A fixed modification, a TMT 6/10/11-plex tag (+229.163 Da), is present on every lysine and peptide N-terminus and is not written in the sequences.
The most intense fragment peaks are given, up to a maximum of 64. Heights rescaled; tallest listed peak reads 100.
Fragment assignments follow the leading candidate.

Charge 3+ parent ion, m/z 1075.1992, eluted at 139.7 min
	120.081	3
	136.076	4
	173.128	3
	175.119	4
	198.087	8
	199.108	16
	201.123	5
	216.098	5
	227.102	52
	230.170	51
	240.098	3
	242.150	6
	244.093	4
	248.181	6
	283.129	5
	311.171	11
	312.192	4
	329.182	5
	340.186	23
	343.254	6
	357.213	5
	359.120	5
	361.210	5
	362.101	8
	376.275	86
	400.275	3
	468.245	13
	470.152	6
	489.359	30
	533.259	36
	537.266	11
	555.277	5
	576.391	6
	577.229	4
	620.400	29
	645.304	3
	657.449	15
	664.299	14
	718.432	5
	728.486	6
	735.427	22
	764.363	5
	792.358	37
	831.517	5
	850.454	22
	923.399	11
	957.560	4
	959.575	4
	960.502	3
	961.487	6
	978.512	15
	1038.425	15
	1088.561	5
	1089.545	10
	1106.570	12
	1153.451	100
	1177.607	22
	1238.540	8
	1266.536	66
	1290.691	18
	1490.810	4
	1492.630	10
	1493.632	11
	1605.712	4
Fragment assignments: 376.275 y1 +K; 489.359 y2 +I; 620.400 y3 +M; 735.427 y4 +D; 850.454 y5 +D; 978.512 y6 +Q; 1106.570 y7 +Q; 1177.607 y8 +A; 1290.691 y9 +L; 1490.810 y11 +SI; 361.210 b1 +M; 533.259 b3 +GD; 664.299 b4 +M; 792.358 b5 +Q; 923.399 b6 +M; 1038.425 b7 +D; 1153.451 b8 +D; 1266.536 b9 +L; 1492.630 b11 +PE; 1605.712 b12 +L; 960.502 y6-H2O; 961.487 y6-NH3; 1088.561 y7-H2O; 1089.545 y7-NH3; 764.363 a5; 1238.540 a9; 173.128 internal SI-CO; 198.087 internal QS-H2O; 199.108 internal PE-CO; 201.123 internal SI; 216.098 internal QS; 227.102 internal PE; 242.150 internal LQ; 244.093 internal QD; 311.171 internal LQS-H2O; 329.182 internal LQS; 340.186 internal LPE; 359.120 internal QDD; 362.101 internal MDD; 468.245 internal PELQ; 555.277 internal PELQS; 230.170 whole tag; 1493.632 b11 isotope
Interpretation: MGDMQMDDLPELQSILAQQDDMIK
Estimated probability: 0.99
Formula: C130[13C]8H229N31[15N]2O46S4
Calculated monoisotopic mass: 3222.5686 Da
Mass error: +2.2 ppm
Share of listed intensity explained: 88%
Bond coverage: 20 of 23
Taxon: Drosophila melanogaster
Precursor neutral mass: 3222.576 Da
Residues whose order the peaks leave open: G2-D3, P10-E11, S14-I15

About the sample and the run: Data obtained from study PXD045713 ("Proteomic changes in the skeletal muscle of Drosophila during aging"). Source organism: Drosophila melanogaster. Sample conditions: run type: fraction series; strain: w1118; material: thorax (skeletal muscle), male; mixed conditions: age 1 week and 8 weeks; fraction: 15. The digesting enzyme was trypsin. The mass spectrometer used was Orbitrap Fusion, with HCD as the fragmentation method.